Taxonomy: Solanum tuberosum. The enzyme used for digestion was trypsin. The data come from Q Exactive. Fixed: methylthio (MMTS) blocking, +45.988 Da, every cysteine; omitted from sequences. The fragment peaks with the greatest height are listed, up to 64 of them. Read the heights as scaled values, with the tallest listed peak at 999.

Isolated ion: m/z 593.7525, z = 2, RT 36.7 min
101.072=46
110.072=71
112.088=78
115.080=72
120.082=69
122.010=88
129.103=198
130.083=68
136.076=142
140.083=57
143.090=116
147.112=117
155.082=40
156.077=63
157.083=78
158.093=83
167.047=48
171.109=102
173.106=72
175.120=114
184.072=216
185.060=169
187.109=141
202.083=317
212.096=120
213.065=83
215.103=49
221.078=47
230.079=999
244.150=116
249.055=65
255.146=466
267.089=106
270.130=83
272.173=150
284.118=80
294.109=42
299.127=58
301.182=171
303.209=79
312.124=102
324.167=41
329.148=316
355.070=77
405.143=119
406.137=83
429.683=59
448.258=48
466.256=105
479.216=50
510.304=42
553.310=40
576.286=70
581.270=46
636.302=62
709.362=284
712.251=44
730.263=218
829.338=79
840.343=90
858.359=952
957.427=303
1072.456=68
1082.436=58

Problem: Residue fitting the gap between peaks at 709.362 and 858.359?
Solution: The gap equals 148.997 and corresponds to cysteine (C) with methylthio (MMTS) blocking, which has a residue mass of 148.997.

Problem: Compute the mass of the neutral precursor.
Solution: Computed: 1185.490 Da. Method: (m/z − 1.00728) × 2.

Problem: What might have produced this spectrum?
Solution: NDVCDQYRK, almost certain, 99%

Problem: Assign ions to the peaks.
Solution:
y1+	147.11
y2+	303.21
y5+	709.36
y6+	858.36
y6++	429.68
y7+	957.43
y7++	479.22
y8+	1072.46
b2+	230.08
b3+	329.15
y1-H2O+	129.10
y6-H2O+	840.34
b3-NH3+	312.12
a2+	202.08
int DV-CO	187.11
int DV	215.10
immonium Q	101.07
immonium R-NH3	112.09
immonium Y	136.08

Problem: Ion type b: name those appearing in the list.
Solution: b2 and b3.

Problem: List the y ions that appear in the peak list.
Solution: y1, y2, y5, y6, y7 and y8.